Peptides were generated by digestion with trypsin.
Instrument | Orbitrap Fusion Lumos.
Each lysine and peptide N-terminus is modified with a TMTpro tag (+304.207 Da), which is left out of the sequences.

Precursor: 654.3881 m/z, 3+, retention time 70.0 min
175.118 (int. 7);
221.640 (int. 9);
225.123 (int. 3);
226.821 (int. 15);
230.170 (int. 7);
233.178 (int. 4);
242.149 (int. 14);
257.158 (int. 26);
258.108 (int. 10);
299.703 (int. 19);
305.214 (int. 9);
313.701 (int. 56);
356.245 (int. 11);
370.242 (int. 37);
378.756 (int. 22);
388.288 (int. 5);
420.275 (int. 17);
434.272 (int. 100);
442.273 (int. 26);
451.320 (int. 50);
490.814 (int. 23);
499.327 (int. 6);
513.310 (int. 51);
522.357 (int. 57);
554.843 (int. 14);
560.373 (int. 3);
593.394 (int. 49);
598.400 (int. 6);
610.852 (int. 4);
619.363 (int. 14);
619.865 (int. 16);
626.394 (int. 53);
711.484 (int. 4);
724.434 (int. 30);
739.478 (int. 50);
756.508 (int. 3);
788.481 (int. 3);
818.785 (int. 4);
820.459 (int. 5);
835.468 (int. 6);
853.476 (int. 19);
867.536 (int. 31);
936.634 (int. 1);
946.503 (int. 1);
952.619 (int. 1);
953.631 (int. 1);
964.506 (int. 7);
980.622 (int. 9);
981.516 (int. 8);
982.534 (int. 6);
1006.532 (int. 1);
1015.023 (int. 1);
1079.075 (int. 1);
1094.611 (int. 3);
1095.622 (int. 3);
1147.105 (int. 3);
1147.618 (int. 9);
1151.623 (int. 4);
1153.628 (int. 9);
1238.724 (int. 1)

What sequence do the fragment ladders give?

The 3+ precursor ion, m/z 654.3881, has neutral mass 1960.142 Da.

With water plus a proton (19.018) as the starting point, the y ladder from the C-terminus reads:
y1 451.320: +432.302 = K(+304.21)
y2 522.357: +71.037 = A
y3 593.394: +71.037 = A
y4 724.434: +131.040 = M
y5 853.476: +129.042 = E
y7 1094.611: +241.135 = a gap consistent with L/I + Q
From: last y ion; to: whole peptide (MH+); difference: 866.54 = a gap, not read here

b series from the N-terminal end, starting value H+ (1.007):
b1 442.273: +441.266 = H with the terminal +304.21
b2 513.310: +71.037 = A
b3 626.394: +113.084 = L/I
b4 739.478: +113.084 = L/I
b5 867.536: +128.058 = Q
b6 980.622: +113.086 = L/I

Across the two ladders, b 980.622 to the complement of y 853.476: 128.06 = Q

Matched to HALLQIQEMAAK, 1960.142 Da calc. Note that the steps do not separate L from I.

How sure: 0.99
Annotated peaks: 221.640 b1²⁺, 242.149 internal-LQ, 257.158 b2²⁺, 258.108 internal-QE, 305.214 cleaved tag, 313.701 b3²⁺, 370.242 b4²⁺, 434.272 b5²⁺, 442.273 b1, 451.320 y1, 490.814 b6²⁺, 513.310 b2, 522.357 y2, 554.843 b7²⁺, 593.394 y3, 598.400 a3, 610.852 b8-NH3²⁺, 619.363 b8²⁺, 619.865 b8²⁺+i, 626.394 b3, 711.484 a4, 724.434 y4, 739.478 b4, 835.468 y5-H2O, 853.476 y5, 867.536 b5, 952.619 a6, 953.631 a6+i, 964.506 y6-NH3, 980.622 b6, 1094.611 y7, 1095.622 y7+i